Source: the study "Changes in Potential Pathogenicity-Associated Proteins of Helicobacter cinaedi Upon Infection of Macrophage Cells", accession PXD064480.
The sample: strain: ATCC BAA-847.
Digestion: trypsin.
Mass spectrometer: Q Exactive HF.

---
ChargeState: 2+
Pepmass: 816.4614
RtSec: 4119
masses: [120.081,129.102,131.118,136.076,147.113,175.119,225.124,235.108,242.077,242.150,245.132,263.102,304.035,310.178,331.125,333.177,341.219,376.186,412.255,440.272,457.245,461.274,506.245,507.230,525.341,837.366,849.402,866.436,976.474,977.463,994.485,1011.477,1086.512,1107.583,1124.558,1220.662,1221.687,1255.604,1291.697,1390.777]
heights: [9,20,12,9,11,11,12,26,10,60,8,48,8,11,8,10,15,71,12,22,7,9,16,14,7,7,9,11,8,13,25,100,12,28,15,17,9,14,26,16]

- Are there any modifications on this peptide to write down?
  None to report.

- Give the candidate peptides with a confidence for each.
  #1 LQVALLQQNYKGEK, 99%

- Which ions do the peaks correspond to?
  129.102 y1-18; 136.076 immonium Y; 147.113 y1; 225.124 b2-17; 242.150 b2; 333.177 y3; 341.219 b3; 412.255 b4; 461.274 y4; 525.341 b5; 849.402 y7-17; 866.436 y7; 976.474 y8-18; 977.463 y8-17; 994.485 y8; 1107.583 y9; 1220.662 y10; 1291.697 y11; 1390.777 y12

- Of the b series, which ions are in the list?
  b2, b3, b4 and b5.